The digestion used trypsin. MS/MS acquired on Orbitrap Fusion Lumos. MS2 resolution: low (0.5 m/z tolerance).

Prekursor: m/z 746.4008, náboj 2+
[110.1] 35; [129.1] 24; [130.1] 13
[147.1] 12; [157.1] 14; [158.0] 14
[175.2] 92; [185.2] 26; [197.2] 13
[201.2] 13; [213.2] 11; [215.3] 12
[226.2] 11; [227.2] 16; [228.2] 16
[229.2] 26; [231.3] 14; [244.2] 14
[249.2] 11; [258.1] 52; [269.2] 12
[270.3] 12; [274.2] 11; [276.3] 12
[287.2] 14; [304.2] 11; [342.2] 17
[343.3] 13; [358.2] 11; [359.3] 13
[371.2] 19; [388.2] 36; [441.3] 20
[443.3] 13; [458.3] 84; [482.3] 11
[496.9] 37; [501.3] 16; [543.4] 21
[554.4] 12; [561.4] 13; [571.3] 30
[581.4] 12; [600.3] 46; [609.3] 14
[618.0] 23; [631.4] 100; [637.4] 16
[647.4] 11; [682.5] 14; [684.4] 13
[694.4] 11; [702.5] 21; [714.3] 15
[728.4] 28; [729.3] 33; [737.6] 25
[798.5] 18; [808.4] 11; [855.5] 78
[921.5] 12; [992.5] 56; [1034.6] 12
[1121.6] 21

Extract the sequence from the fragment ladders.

The precursor ion at m/z 746.4008 carries charge 2+, so its neutral mass is 1490.787 Da.

y ladder as read from the C-terminus, with water plus a proton (19.018) as the base:
y1 175.2: +156.2 = R
y2 304.2: +129.0 = E
y4 458.3: +154.1 = a gap that may be G + P (this step gives no order)
y5 571.3: +113.0 = L/I
y6 684.4: +113.1 = L/I
y7 798.5: +114.1 = N
y8 855.5: +57.0 = G
y9 992.5: +137.0 = H
y10 1121.6: +129.1 = E
The gap from the last y ion to the whole peptide (MH+) is 370.2, which corresponds to a gap of unknown composition

b fragments, read from the N-terminus, starting with one proton (1.007):
b ion 258.1: +257.1 = a gap that may be A + W, or C(+57.02) + P, or E + K/Q, or R + T (this step gives no order)
b ion 371.2: +113.1 = L/I
b ion 637.4: +266.2 = a gap that may be E + H (this step gives no order)
b ion 694.4: +57.0 = G
b ion 808.4: +114.0 = N
b ion 921.5: +113.1 = L/I
b ion 1034.6: +113.1 = L/I

Putting the steps together: {257.1}LEHGNLL{154.1}ER. This is not a full sequence. L stands for leucine or isoleucine, which have the same mass.

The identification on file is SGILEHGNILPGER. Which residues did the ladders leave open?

The gap of 257.1 is SGI, calculated 257.138.
The gap of 154.1 is PG, calculated 154.074.
Its calculated mass is 1490.784 Da, and the precursor gives 1490.787.

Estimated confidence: 99%
Interpreted peaks:
110.1: imm. H
157.1: y1-H2O
175.2: y1
258.1: b3
304.2: y2
371.2: b4
458.3: y4
482.3: b5-H2O
496.9: y9++
561.4: y10++
571.3: y5
609.3: a6
618.0: y11++
637.4: b6
684.4: y6
694.4: b7
737.6: precursor-H2O++
798.5: y7
808.4: b8
855.5: y8
921.5: b9
992.5: y9
1034.6: b10
1121.6: y10